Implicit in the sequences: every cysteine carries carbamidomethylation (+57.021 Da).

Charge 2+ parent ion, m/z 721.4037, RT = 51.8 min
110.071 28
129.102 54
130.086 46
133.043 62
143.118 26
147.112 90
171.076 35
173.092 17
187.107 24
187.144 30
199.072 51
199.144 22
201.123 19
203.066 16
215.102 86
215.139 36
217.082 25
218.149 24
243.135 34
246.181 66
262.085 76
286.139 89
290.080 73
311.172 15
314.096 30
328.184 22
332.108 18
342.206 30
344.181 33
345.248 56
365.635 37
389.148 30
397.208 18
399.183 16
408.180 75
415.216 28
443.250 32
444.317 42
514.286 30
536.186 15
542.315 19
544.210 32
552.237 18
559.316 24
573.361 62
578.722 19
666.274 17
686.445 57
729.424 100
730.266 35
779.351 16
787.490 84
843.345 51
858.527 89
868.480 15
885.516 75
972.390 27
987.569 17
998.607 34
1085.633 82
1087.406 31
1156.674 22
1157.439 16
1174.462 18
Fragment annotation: y1 +K at 147.112; y2 +A at 218.149; y5 +NNL at 559.316; y7 +GL at 729.424; y8 +K[Formyl] at 885.516; y9 +L at 998.607; y10 +S at 1085.633; y11 +A at 1156.674; b2 +VD at 215.102; b3 +A at 286.139; y1-H2O at 129.102; y1-NH3 at 130.086; y2-NH3 at 201.123; y8-NH3 at 868.480; a2 at 187.107
Interpretation: VDAASLK[Formyl]GLNNLAK 90%
Modified residues: formylation on K7; Chemical formula: C62H108N18O21; Share of listed intensity explained: 31%; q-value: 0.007; Organism: Homo sapiens; Neutral mass: 1440.793 Da; Stretches of unproven order: V1-D2, G8-L9, N10-L12

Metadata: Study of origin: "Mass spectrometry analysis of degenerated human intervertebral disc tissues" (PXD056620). Organism: Homo sapiens. Recorded for this sample: material: intervertebral disc; clinical group: degenerative disc disease. Protein cleavage by trypsin. For these measurements the instrument was Q Exactive HF and fragmentation was done by HCD.